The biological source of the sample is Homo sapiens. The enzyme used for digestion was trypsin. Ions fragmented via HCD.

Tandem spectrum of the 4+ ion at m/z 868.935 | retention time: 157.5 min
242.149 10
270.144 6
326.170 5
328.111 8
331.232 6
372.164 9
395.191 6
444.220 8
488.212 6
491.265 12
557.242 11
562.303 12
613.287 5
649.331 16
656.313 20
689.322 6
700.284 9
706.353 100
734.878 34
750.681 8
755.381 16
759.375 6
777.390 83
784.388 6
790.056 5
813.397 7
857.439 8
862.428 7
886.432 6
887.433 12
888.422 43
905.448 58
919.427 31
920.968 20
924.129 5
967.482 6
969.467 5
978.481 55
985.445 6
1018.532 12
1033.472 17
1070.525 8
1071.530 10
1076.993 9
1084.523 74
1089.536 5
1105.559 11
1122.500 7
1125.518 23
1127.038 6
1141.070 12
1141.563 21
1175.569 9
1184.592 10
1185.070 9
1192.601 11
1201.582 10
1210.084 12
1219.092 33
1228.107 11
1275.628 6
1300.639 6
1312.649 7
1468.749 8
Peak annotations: {"int(LQ)": 242.149, "int(PDL)": 326.170, "int(DPD)": 328.111, "y3": 331.232, "b3": 372.164, "y9-H2O++": 444.220, "int(PFQD)": 488.212, "y4": 491.265, "b5": 557.242, "y5": 562.303, "y6": 649.331, "b6": 656.313, "y7-NH3": 689.322, "y7": 706.353, "b13++": 734.878, "b7": 755.381, "y15++": 759.375, "y8": 777.390, "b21+++": 790.056, "y9-H2O": 887.433, "y9-NH3": 888.422, "y9": 905.448, "b16++": 920.968, "b17-H2O++": 969.467, "b17++": 978.481, "y10": 1018.532, "b10": 1070.525, "b10 13C": 1071.530, "b19++": 1084.523, "y11": 1105.559, "b20++": 1141.070, "b20++ 13C": 1141.563, "y12-NH3": 1175.569, "y12": 1192.601, "b22-H2O++": 1219.092, "b22++": 1228.107, "b23-H2O++": 1275.628, "b12": 1312.649, "b13": 1468.749}
Peptide call: FSHGQVVSLDELRPFQDPDLSSLQAGSAC[Carbamidomethyl]LAK 0.99
Mods: carbamidomethylation on C29 | Elemental formula: C151H238N42O50S | Calculated monoisotopic mass: 3471.7093 Da | Matched intensity: 78% | Protein: Zinc finger CCCH-type with G patch domain-containing protein (ZGPAT, Q8N5A5) | Protein's organism: Homo sapiens | Order taken from the database: F1-H3, G4-Q5, S8-D10, E11-L12, P14-Q16, P18-D19, L30-K32